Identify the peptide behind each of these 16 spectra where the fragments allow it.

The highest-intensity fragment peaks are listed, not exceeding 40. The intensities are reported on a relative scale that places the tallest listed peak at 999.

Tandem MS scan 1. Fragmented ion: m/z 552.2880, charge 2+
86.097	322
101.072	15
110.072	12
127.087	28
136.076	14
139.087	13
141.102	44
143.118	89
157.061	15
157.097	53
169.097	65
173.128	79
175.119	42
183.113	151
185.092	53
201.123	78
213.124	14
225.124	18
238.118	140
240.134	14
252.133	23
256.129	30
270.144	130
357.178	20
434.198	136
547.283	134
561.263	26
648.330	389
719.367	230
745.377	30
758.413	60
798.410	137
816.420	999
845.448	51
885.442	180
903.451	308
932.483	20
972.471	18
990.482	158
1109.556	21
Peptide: LDQAIDAAER with an M+2 precursor (15%); else VTGQGQNSRR with an M+1 precursor (15%)
Annotation (first sequence):
86.097  imm. L/I
101.072  imm. Q
175.119  y1
201.123  a2
357.178  b3
561.263  y5
745.377  y7
798.410  b8

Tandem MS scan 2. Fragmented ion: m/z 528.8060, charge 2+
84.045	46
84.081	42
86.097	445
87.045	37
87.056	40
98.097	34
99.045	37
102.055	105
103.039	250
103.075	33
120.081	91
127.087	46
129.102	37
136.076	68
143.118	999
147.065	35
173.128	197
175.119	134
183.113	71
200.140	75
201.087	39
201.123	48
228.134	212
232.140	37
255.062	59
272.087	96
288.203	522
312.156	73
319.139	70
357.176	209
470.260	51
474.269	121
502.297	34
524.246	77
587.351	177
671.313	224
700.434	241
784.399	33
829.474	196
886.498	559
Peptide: (cam)-LGELLADIR (85%)
Species: Pseudomonas aeruginosa
Annotation:
84.045  imm. E-H2O
86.097  imm. L/I
102.055  imm. E
143.118  a1
175.119  y1
200.140  a2
228.134  b2
288.203  y2
357.176  b3
470.260  b4
474.269  y4
587.351  y5
700.434  y6
829.474  y7
886.498  y8

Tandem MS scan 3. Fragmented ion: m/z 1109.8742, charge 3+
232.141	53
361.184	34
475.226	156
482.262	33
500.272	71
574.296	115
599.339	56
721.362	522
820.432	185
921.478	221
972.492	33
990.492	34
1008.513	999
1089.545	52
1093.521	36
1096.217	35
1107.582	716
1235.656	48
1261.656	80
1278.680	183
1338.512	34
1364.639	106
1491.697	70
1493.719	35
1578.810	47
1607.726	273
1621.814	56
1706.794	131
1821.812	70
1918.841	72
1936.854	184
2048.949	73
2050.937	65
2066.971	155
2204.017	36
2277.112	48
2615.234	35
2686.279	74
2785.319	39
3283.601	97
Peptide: VLESAVANAEHNEGADVDDLK(carb)VSTVFVNEGR (90%)
Species: Pseudomonas aeruginosa
Annotation:
232.141  y2
361.184  y3
475.226  y4
482.262  b5-H2O
500.272  b5
574.296  y5
599.339  b6
721.362  y6
820.432  y7
921.478  y8
990.492  y9-H2O
1008.513  y9
1107.582  y10
1261.656  y11-NH3
1278.680  y11
1364.639  b13
1493.719  y28^2
1607.726  b16
1621.814  y14
1706.794  b17
1821.812  b18
1918.841  b19-H2O
1936.854  b19
2204.017  b21-NH3

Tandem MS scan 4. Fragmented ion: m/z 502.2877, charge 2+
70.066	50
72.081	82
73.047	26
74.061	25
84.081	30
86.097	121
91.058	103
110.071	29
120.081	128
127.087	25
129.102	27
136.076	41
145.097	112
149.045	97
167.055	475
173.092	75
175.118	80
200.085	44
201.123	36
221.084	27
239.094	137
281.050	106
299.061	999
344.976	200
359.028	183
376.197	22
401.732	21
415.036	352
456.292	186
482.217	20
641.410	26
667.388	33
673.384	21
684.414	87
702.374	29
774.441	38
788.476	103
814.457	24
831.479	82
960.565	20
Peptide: TAFGK(carb)PLAR (85%)
Annotation:
70.066  imm. P
74.061  a1
86.097  imm. L/I
120.081  imm. F
145.097  a2
173.092  b2
175.118  y1
376.197  int(FGK(carb))
456.292  y4
667.388  y6-NH3
684.414  y6
814.457  y7-NH3
831.479  y7

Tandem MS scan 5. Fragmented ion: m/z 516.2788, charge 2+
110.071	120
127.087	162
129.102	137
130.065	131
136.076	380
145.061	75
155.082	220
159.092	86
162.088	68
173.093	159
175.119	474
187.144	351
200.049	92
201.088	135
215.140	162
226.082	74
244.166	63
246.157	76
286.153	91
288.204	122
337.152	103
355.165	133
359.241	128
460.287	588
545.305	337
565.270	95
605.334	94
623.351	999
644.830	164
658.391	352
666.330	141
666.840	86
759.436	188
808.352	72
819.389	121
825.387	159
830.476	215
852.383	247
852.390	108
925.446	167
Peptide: EAATIEQLR with an M+1 precursor (90%)
Annotation:
173.093  a2
175.119  y1
201.088  b2
288.204  y2
355.165  b4-H2O
545.305  y4
658.391  y5
759.436  y6
830.476  y7

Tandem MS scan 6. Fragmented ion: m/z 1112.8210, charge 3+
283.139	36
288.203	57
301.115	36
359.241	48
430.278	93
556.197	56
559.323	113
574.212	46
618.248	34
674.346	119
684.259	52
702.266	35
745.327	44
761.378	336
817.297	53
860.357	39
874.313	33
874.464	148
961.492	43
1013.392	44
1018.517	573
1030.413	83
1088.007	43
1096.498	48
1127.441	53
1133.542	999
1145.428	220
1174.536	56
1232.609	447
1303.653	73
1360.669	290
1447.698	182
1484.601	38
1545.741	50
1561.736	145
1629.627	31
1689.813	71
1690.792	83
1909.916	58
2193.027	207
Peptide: GGDASGEGAN(deam)GGVDPNAGYGANSGAVDGSLSDEAALR (99%)
Species: Pseudomonas aeruginosa
Annotation:
283.139  int(PNA)
288.203  y2
301.115  b4
359.241  y3
430.278  y4
556.197  b7-H2O
559.323  y5
574.212  b7
674.346  y6
684.259  b9-H2O
702.266  b9
761.378  y7
817.297  b10
874.313  b11
874.464  y8
961.492  y9
1013.392  b13-NH3
1018.517  y10
1030.413  b13
1088.007  y23-NH3^2
1096.498  y23^2
1127.441  b14-H2O
1133.542  y11
1145.428  b14
1232.609  y12
1303.653  y13
1360.669  y14
1447.698  y15
1484.601  b18
1561.736  y16
1629.627  b19-H2O
1689.813  y18
1909.916  y20

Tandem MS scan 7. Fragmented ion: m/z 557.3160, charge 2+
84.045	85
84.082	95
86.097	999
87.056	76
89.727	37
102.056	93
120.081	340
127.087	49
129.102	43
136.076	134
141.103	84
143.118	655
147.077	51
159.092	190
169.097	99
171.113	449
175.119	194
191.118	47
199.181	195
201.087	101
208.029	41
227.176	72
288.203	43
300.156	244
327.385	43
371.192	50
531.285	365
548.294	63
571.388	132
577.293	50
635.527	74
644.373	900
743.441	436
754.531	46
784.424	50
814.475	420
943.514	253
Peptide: GIEAVLAD(cam)LR (75%)
Annotation:
84.045  imm. E-H2O
86.097  imm. L/I
102.056  imm. E
143.118  a2
171.113  b2
175.119  y1
201.087  int(EA)
288.203  y2
300.156  b3
371.192  b4
531.285  y4
644.373  y5
743.441  y6
814.475  y7
943.514  y8

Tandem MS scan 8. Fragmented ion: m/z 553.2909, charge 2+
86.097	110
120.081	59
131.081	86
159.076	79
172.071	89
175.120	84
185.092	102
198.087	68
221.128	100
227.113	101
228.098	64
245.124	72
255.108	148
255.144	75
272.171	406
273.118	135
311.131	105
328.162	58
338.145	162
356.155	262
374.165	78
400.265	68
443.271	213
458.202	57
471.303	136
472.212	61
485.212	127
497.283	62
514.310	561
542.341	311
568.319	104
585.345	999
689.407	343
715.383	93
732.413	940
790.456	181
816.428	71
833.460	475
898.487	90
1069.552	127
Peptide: GGGTTFAAK(carb)PR (90%)
Species: Pseudomonas aeruginosa
Annotation:
120.081  imm. F
131.081  int(GT-CO)
159.076  int(GT)
172.071  b3
175.120  y1
245.124  a4
255.108  b4-H2O
255.144  y2-NH3
272.171  y2
273.118  b4
356.155  b5-H2O
374.165  b5
443.271  y3
497.283  y4-NH3
514.310  y4
568.319  y5-NH3
585.345  y5
715.383  y6-NH3
732.413  y6
816.428  y7-NH3
833.460  y7

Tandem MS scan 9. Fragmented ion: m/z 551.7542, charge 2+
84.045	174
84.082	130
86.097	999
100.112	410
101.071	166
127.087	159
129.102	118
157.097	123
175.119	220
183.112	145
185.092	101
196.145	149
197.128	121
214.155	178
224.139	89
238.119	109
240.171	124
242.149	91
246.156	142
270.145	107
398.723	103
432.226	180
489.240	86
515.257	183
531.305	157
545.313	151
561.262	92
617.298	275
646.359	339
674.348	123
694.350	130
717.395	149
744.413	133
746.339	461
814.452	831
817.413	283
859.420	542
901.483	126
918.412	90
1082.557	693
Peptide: SPDEIEAE(cam)R (70%); else SPDEIE(cam)AER (5%)
Annotation (first sequence):
84.045  imm. E-H2O
86.097  imm. L/I
157.097  a2
175.119  y1
185.092  b2
561.262  y4
674.348  y5
918.412  y7

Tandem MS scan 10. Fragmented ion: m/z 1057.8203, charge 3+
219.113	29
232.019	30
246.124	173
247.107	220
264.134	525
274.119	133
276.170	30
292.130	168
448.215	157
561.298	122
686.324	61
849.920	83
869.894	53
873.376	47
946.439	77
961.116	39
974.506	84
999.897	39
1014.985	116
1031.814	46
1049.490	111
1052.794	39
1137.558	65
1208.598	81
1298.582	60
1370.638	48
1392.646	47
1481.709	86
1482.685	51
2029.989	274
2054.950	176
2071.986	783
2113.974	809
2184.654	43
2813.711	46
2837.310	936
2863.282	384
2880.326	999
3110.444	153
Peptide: QYPSTSTTVEGHTDSVGTDAYNQK(succ)LSER (30%)
Annotation:
264.134  a2
274.119  b2-H2O
292.130  b2
1137.558  y8
1208.598  y9
1481.709  y12
2863.282  y26-NH3
2880.326  y26

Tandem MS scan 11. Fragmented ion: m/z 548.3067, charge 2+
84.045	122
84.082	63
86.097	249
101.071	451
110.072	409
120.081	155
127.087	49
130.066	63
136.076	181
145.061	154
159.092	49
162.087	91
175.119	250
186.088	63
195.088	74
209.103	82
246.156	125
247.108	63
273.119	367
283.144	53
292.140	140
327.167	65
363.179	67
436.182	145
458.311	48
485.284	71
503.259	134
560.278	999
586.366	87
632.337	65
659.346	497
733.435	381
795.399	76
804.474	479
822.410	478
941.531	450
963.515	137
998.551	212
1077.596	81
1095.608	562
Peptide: PGHAFQGLLR (99%)
Annotation:
84.045  imm. Q-NH3
86.097  imm. L/I
101.071  imm. Q
110.072  imm. H
120.081  imm. F
127.087  a2
175.119  y1
292.140  b3
363.179  b4
458.311  y4
586.366  y5
733.435  y6
804.474  y7
941.531  y8
998.551  y9
1095.608  parent

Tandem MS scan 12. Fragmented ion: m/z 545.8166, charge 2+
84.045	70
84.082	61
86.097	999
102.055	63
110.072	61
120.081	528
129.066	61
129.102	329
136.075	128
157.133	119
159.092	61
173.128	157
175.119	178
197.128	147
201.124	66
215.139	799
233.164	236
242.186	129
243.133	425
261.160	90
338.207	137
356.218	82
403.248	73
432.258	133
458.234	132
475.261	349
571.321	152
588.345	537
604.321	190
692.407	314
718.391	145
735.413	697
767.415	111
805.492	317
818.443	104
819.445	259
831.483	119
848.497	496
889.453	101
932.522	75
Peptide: EILFIK(carb)ER (90%)
Species: Pseudomonas aeruginosa
Annotation:
84.045  imm. E-H2O
86.097  imm. L/I
102.055  a1
120.081  imm. F
175.119  y1
215.139  a2
233.164  int(LF-CO)
243.133  b2
261.160  int(LF)
338.207  b3-H2O
356.218  b3
432.258  int(FIK(carb))
458.234  y3-NH3
475.261  y3
571.321  y4-NH3
588.345  y4
718.391  y5-NH3
735.413  y5
848.497  y6

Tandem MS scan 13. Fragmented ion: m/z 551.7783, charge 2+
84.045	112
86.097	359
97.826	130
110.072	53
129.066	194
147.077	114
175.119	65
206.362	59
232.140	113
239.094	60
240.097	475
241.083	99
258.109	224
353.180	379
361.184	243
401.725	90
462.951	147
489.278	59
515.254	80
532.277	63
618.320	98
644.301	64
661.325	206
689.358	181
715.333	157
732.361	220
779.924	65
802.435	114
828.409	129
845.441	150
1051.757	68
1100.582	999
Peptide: EQLAEK(carb)EGR (90%)
Species: Pseudomonas aeruginosa
Annotation:
84.045  imm. E-H2O
86.097  imm. L/I
175.119  y1
232.140  y2
240.097  b2-H2O
241.083  b2-NH3
258.109  b2
353.180  b3-H2O
361.184  y3
515.254  y4-NH3
532.277  y4
644.301  y5-NH3
661.325  y5
715.333  y6-NH3
732.361  y6
828.409  y7-NH3
845.441  y7

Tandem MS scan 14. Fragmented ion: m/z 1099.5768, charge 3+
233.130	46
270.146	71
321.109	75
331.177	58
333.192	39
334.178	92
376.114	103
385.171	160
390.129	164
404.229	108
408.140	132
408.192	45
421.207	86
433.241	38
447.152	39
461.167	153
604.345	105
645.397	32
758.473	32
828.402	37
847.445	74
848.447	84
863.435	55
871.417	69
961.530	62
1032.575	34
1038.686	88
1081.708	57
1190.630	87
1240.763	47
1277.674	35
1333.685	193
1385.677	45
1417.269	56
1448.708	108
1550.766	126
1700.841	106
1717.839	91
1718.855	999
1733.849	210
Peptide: GYLSPYFVNKPDTM(ox)AAELDSPLLLLVDKK(carb) (20%); else GYLSPYFVNKPDTM(ox)AAELDSPLLLLVDK(carb)K (15%)
Annotation (first sequence):
334.178  b3
421.207  b4
433.241  y3
645.397  y5
758.473  y6
828.402  b7
1081.708  y9
1700.841  b15

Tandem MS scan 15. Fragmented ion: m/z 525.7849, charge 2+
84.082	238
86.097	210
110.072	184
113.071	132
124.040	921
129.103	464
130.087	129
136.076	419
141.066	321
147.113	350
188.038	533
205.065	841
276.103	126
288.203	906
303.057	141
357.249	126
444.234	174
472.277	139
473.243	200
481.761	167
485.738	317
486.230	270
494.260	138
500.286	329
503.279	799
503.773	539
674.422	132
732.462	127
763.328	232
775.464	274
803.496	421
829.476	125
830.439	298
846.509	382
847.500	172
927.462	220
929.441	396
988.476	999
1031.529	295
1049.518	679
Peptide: GM(ox)ATTIK(carb)AAK (40%)
Annotation:
84.082  imm. K-NH3
86.097  imm. L/I
129.103  y1-H2O
130.087  y1-NH3
141.066  b2-CH4SO
147.113  y1
205.065  b2
276.103  b3
674.422  y6
775.464  y7
829.476  y8-NH3
846.509  y8

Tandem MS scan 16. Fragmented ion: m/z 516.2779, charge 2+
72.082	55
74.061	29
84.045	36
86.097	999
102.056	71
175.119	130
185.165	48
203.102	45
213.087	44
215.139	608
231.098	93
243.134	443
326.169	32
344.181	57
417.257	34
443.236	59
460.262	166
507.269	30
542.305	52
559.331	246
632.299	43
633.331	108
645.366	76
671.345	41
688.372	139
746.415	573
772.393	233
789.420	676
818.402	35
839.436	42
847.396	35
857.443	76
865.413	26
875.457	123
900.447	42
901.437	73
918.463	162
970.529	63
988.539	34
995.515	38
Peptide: IETEVNK(carb)R (90%)
Species: Pseudomonas aeruginosa
Annotation:
72.082  imm. V
74.061  imm. T
84.045  imm. E-H2O
86.097  imm. L/I
102.056  imm. E
175.119  y1
203.102  int(ET-CO)
213.087  int(ET-H2O)
215.139  a2
231.098  int(ET)
243.134  b2
326.169  b3-H2O
344.181  b3
443.236  y3-NH3
460.262  y3
507.269  parent-H2O^2
542.305  y4-NH3
559.331  y4
671.345  y5-NH3
688.372  y5
772.393  y6-NH3
789.420  y6
857.443  b7
900.447  y7-H2O
901.437  y7-NH3
918.463  y7

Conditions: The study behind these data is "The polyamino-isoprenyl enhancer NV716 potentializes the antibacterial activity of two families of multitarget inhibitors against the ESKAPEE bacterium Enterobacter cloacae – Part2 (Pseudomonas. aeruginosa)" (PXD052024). Species sampled: Pseudomonas aeruginosa BWHPSA046. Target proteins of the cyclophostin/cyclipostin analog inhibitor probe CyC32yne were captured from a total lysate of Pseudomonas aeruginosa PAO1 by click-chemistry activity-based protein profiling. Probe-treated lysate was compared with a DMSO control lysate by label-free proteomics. Protease used: trypsin. Mass spectrometer: Q Exactive Plus. Fragment m/z values are singly charged equivalents where a charge could be assigned, and as recorded otherwise.